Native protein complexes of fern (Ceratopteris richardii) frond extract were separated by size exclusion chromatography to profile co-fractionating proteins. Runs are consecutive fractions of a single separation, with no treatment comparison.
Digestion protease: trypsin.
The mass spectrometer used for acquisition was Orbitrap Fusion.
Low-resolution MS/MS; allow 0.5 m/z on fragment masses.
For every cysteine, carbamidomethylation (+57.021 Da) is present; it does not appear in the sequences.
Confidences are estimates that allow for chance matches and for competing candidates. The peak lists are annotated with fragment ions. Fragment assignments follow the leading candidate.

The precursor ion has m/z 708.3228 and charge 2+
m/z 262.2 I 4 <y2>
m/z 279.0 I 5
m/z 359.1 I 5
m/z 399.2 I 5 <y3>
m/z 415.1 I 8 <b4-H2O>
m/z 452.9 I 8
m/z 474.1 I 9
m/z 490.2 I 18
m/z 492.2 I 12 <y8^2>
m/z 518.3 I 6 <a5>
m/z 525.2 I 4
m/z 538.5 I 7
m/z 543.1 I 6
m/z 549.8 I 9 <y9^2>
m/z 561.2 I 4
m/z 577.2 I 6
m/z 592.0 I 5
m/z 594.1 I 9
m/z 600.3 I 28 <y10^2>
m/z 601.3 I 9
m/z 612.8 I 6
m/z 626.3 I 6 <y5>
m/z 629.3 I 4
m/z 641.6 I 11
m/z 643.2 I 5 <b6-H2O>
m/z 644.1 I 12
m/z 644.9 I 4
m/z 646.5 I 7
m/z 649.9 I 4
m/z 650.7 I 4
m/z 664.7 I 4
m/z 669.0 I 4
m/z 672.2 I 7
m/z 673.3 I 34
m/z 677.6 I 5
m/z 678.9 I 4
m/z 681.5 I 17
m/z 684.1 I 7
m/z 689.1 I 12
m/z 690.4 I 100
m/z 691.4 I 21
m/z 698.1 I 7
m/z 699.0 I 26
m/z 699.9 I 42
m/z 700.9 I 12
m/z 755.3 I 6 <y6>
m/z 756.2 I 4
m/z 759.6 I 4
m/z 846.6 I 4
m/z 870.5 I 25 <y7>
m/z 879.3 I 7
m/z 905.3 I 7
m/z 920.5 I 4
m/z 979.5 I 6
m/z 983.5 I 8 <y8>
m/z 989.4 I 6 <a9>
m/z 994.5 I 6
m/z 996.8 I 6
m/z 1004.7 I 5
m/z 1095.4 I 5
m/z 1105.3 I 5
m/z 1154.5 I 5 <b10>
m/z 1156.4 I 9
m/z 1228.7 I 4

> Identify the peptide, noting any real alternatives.
1. SETDIDENLHSR (confidence 99%)